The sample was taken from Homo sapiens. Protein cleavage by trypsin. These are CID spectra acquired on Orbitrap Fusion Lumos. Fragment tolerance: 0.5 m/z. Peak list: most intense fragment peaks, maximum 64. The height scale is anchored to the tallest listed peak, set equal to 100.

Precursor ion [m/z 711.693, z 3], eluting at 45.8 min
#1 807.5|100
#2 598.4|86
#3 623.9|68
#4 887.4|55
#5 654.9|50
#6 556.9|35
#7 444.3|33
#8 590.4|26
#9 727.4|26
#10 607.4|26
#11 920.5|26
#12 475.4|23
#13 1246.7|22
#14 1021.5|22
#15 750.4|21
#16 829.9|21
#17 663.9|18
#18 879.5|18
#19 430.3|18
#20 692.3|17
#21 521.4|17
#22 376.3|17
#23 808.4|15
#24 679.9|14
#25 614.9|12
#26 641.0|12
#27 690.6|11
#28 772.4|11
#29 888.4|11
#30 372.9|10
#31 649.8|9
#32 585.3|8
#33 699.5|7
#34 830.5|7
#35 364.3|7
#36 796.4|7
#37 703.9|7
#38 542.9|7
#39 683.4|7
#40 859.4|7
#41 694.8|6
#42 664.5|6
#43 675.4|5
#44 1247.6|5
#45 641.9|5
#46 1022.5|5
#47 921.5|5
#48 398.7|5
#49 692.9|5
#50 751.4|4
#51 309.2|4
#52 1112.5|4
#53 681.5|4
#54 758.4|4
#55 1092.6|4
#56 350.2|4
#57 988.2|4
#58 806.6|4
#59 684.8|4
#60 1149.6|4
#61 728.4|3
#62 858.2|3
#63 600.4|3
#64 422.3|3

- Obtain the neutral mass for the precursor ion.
  2132.057 Da, where the mass equals 3 times (m/z − 1.00728).

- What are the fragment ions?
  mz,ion
376.3,y1
475.4,y2
750.4,y4
807.5,y5
920.5,y6
1021.5,y7
1092.6,y8
1149.6,y9
1246.7,y10
623.9,y10++
703.9,y11++
430.3,b2
727.4,b4
364.3,b4++
887.4,b5
444.3,b5++
521.4,b7++
1112.5,b8
556.9,b8++
607.4,b9++
663.9,b10++
692.3,b11++
829.9,b13++
879.5,b14++
614.9,y10-H2O++
598.4,b9-H2O++
654.9,b10-H2O++
683.4,b11-H2O++
590.4,y3 or b3
772.4,b12++ or y12++
728.4,b4 iso1
751.4,y4 iso1
808.4,y5 iso1
888.4,b5 iso1
921.5,y6 iso1
1022.5,y7 iso1
1247.6,y10 iso1

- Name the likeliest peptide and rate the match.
  (+229.16)-SLC(+57.02)HC(+57.02)PGATIGC(+57.02)DVK(+229.16)
Assignment confidence: very high, 99%
Other possibilities: nothing close

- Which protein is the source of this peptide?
  PHD finger protein 6 (PHF6, Q8IWS0), residues 83 to 97.

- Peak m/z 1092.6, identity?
  The signal at m/z 1092.6 corresponds to y8, namely the last 8 residues (ATIGCDVK), charge 1+.